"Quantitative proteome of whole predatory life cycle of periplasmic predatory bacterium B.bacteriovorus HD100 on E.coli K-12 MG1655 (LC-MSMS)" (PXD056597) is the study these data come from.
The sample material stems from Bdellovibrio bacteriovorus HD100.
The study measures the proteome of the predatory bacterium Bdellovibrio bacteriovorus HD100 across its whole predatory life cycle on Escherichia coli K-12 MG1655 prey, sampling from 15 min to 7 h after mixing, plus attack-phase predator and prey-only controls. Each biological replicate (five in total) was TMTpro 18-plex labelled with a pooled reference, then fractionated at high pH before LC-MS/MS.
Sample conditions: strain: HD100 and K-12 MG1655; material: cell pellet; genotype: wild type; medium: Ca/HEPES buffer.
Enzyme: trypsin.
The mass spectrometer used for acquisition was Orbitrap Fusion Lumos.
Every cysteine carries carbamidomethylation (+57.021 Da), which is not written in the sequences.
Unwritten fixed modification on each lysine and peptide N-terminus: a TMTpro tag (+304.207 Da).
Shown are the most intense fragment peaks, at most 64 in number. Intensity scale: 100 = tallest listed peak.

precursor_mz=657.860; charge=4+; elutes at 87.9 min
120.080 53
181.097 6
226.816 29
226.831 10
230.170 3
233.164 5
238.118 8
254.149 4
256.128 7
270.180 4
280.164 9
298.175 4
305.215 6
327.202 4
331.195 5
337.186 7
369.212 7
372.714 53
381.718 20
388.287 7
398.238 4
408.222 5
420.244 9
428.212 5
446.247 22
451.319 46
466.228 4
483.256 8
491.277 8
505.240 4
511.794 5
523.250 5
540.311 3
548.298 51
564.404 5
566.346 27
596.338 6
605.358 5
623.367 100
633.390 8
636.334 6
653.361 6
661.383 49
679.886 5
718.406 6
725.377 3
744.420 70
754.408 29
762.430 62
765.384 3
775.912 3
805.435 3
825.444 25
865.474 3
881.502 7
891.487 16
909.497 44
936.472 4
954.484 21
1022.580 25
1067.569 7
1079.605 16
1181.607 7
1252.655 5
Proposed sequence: DAGITFIGPTVANIEAMGDK
Probability: 0.99
Modified residues: only the fixed ones; Backbone bonds with an ion: 17 of 19; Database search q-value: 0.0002; Source protein: Pyruvate carboxylase (Bd3861, Q6MGR3); Organism: Bdellovibrio bacteriovorus; Order not shown by the fragments: P9-V11
Assignments:
120.080 Imm-F
238.118 internal GPT-18
256.128 internal GPT
280.164 internal PTV-18
298.175 internal PTV
305.215 cleaved tag
369.212 internal IGPT
398.238 internal VANI
420.244 b1
428.212 internal ANIE
451.319 y1
483.256 internal PTVAN
491.277 b2
548.298 b3
566.346 y2
596.338 internal PTVANI
605.358 y3-18
623.367 y3
633.390 a4
653.361 parent-18^4+
661.383 b4
744.420 b5-18
754.408 y4
762.430 b5
825.444 y5
881.502 a6
891.487 b6-18
909.497 b6
936.472 y6-18
954.484 y6
1022.580 b7
1067.569 y7
1079.605 b8
1181.607 y8
1252.655 y9